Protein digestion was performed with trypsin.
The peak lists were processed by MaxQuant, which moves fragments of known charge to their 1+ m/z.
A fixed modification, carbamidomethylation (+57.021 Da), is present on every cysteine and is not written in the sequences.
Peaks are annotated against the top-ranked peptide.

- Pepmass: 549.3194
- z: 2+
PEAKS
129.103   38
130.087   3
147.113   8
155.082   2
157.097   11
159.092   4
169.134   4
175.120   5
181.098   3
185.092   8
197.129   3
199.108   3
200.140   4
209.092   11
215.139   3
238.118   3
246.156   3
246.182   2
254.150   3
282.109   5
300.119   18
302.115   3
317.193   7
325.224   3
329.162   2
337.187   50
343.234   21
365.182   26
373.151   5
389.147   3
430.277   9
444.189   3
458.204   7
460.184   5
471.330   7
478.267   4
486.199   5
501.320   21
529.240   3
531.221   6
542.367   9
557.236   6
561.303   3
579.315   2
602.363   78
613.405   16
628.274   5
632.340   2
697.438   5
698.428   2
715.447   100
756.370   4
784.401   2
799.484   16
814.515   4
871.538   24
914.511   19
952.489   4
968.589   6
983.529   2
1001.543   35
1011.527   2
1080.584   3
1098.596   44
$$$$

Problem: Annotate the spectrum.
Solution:
- 175.120: y1 +R
- 246.156: y2 +A
- 317.193: y3 +A
- 430.277: y4 +L
- 501.320: y5 +A
- 602.363: y6 +T
- 715.447: y7 +L
- 814.515: y8 +V
- 871.538: y9 +G
- 968.589: y10 +P
- 697.438: y7-H2O
- 209.092: b2-H2O
- 365.182: b4-H2O
- 478.267: b5-H2O
- 579.315: b6-H2O
- 199.108: a2
- 129.103: int. GV-CO
- 155.082: int. PG
- 157.097: int. GV
- 197.129: int. LT-H2O
- 215.139: int. LT
- 254.150: int. PGV

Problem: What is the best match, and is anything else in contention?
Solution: EPGVLTALAAR
Confidence: confident
Not ruled out: none found

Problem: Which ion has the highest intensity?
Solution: That peak, m/z 715.447, is y7: the last 7 residues (LTALAAR), charge 1+.

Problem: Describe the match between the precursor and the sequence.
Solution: The computed m/z is 549.3193; the error is therefore +0.2 ppm.

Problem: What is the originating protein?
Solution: PHD and RING finger domain-containing protein 1-like (LOC113500189, A0A7E5W7U6, Trichoplusia ni), residues 829 to 839.

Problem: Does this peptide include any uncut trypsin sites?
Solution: None.